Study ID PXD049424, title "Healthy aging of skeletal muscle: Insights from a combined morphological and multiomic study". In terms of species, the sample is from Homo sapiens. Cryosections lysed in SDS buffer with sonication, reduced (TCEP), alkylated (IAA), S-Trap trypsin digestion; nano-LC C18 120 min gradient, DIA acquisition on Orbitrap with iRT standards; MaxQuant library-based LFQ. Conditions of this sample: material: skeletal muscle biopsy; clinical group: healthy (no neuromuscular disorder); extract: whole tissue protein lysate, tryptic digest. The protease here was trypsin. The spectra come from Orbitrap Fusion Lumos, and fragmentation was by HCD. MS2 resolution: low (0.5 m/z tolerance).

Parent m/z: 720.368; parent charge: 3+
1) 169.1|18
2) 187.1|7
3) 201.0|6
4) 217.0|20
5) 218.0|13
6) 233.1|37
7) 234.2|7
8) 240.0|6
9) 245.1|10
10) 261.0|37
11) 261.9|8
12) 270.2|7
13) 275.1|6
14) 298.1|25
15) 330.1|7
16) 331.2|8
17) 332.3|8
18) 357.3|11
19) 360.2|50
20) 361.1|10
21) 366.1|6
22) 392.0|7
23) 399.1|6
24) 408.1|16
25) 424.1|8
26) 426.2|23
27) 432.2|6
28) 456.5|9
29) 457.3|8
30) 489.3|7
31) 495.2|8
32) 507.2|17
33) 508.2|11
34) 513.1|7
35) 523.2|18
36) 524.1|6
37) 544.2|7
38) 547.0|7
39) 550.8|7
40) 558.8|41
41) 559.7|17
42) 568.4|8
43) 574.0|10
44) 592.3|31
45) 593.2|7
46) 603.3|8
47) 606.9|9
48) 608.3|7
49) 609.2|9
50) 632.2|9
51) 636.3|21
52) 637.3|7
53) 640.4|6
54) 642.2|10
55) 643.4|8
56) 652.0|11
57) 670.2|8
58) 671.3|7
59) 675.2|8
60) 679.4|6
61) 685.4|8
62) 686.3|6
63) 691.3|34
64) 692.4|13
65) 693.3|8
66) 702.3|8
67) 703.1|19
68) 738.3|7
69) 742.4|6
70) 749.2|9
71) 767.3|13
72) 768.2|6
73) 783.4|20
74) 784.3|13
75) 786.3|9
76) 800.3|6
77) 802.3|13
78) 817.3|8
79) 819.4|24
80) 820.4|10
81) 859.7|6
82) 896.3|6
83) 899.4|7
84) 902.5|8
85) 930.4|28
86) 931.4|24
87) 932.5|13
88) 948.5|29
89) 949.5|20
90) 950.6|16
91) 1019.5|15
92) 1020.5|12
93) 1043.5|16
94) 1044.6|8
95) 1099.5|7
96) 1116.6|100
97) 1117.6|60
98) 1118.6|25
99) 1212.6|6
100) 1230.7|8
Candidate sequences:
- FIFPFDYLPAEQVC[Carbamidomethyl]TIAK, 0.99
Formula: C104H151N21O27S
Monoisotopic mass: 2158.0809 Da
Bonds covered: 12 of 17
Protein match: Dysferlin (DYSF, O75923)
Location: 1871-1888
Measured neutral mass: 2158.082 Da
Annotation: 201.0 = y2-NH3+; 233.1 = a2+; 261.0 = b2+; 331.2 = y3+; 408.1 = b3+; 432.2 = y4+; 558.8 = y10++; 592.3 = y5+; 593.2 = y5+ isotope; 691.3 = y6+; 692.4 = y6+ isotope; 767.3 = b6+; 768.2 = b6+ isotope; 802.3 = y7-NH3+; 819.4 = y7+; 820.4 = y7+ isotope; 902.5 = a7+; 930.4 = b7+; 948.5 = y8+; 949.5 = y8+ isotope; 1019.5 = y9+; 1020.5 = y9+ isotope; 1043.5 = b8+; 1044.6 = b8+ isotope; 1099.5 = y10-NH3+; 1116.6 = y10+; 1117.6 = y10+ isotope; 1212.6 = y11-NH3+